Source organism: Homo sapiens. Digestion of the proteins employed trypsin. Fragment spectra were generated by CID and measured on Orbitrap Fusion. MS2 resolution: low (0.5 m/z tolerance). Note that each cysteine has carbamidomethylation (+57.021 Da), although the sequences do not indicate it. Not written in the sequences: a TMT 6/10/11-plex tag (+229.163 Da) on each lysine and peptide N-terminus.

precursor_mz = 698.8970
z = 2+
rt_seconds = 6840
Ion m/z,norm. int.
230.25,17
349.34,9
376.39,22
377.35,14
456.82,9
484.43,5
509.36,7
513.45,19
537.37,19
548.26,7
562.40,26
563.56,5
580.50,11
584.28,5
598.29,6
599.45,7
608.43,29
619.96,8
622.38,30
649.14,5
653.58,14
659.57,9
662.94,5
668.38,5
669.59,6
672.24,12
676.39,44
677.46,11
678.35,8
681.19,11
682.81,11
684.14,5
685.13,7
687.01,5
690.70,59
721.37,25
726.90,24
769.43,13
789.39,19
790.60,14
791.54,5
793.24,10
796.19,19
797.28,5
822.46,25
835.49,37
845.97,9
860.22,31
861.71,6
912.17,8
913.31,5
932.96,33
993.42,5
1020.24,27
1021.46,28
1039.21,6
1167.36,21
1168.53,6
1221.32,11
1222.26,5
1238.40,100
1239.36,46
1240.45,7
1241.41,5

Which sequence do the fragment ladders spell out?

The precursor's neutral mass is 1395.779 Da, given m/z 698.8970 and charge 2+.

y series from the C-terminal end, starting value H2O + H+ (19.018):
y1 376.39: +357.37 = K(+229.16)
y2 562.40: +186.01 = W
y3 676.39: +113.99 = N
y4 789.39: +113.00 = L/I
y5 860.22: +70.83 = A
Subtracting the last y ion from MH+: 536.57 = possibly C(+57.02) + F, or C(+57.02) + M(+15.99), after taking off the terminal +229.16 (order not shown)

The b series is read from the N-terminus and starts from a proton (1.007):
b2 537.37: +536.36 = possibly C(+57.02) + F, or C(+57.02) + M(+15.99), after taking off the terminal +229.16 (order not shown)
b3 608.43: +71.06 = A
b4 721.37: +112.94 = L/I
b5 835.49: +114.12 = N
b6 1021.46: +185.97 = W
Taking water and the last b ion from MH+ leaves 357.32 = K(+229.16)

Sequence with mass gaps: {536.36}ALNWK. Each L may be isoleucine.

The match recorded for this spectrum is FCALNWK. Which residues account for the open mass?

[+229.1629]-FC[+57.0215] accounts for the 536.36 gap (calc. 536.262).
Calculated mass 1395.774 Da; observed 1395.779 Da.

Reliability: 99%
Marked peaks: a1 = 349.34, y1 = 376.39, a2 = 509.36, b2 = 537.37, y2 = 562.40, y2 M+1 = 563.56, a3 = 580.50, b3 = 608.43, y3 = 676.39, y3 M+1 = 677.46, b4 = 721.37, y4 = 789.39, b5 = 835.49, y5 = 860.22, b6 = 1021.46